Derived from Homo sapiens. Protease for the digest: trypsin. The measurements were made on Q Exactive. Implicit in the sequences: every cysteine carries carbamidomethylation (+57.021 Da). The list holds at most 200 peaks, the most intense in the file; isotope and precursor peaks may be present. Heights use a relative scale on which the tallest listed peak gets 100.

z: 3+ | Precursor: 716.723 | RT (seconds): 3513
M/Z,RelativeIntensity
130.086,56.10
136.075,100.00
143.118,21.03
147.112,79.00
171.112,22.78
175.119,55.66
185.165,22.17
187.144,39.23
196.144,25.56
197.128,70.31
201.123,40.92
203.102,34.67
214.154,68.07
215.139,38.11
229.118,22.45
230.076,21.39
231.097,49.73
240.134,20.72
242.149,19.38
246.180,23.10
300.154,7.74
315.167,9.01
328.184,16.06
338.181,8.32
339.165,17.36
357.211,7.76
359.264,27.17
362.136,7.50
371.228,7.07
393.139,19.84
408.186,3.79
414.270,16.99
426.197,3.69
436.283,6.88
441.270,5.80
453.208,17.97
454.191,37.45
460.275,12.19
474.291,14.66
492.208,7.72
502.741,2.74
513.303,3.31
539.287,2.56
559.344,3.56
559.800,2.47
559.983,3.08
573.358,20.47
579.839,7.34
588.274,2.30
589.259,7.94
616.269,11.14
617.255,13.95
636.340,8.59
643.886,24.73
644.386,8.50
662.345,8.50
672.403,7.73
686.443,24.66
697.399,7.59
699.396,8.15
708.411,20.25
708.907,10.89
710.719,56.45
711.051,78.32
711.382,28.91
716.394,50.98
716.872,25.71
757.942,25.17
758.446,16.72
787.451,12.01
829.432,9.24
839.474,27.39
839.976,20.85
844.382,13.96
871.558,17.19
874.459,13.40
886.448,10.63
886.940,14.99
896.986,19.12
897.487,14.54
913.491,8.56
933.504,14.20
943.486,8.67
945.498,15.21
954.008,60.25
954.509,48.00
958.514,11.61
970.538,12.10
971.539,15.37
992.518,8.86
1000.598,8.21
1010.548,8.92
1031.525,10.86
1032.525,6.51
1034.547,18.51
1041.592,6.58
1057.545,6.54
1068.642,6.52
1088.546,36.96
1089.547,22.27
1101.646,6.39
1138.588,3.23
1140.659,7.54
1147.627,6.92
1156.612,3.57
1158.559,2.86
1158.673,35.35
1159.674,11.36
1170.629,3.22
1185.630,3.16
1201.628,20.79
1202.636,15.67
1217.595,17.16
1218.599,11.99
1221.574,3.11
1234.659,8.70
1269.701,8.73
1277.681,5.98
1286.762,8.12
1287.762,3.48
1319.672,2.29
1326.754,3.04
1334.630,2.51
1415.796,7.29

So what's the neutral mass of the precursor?
2147.147 Da, from (m/z − 1.00728) × 3.

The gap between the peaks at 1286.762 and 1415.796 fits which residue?
Spacing 129.034 -> glutamate (E), residue mass 129.043.

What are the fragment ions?
y1 147.112, y2 246.180, y3 359.264, y4 474.291, y5 573.358, y6 686.443, y8 871.558, y8++ 436.283, y9 1000.598, y10 1101.646, y11 1158.673, y11++ 579.839, y12 1286.762, y12++ 643.886, y13 1415.796, y13++ 708.411, y14++ 757.942, y15++ 839.474, y16++ 896.986, y17++ 954.008, y17+++ 636.340, y18++ 1010.548, b2 242.149, b12 1334.630, y1-NH3 130.086, y11-H2O 1140.659, y13-H2O++ 699.396, y17-NH3++ 945.498, b3-H2O 338.181, b3-NH3 339.165, b4-H2O 453.208, b4-NH3 454.191, b5-H2O 616.269, b5-NH3 617.255, b7-H2O 844.382, b16-H2O++ 886.448, b16-NH3++ 886.940, b17-NH3++ 943.486, b18-H2O++ 992.518, a2 214.154, precursor-H2O+++ 710.719, int VE-CO 201.123, int TQ[Deamidated]-CO 203.102, int VE 229.118, int ND 230.076, int TQ[Deamidated] 231.097, int EKG 315.167, int IVD 328.184, int VEK 357.211, int NDY 393.139, int IVDL 441.270, int NDYV 492.208, imm(Y) 136.075, y12++ 13C 644.386, y13++ 13C 708.907, precursor-H2O+++ 13C 711.051, precursor-H2O+++ 13C2 711.382, y14++ 13C 758.446, y15++ 13C 839.976, y16++ 13C 897.487, y17++ 13C 954.509, y11 13C 1159.674, y12 13C 1287.762

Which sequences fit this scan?
  QINDYVEKGTQ[Deamidated]GKIVDLVK - 99%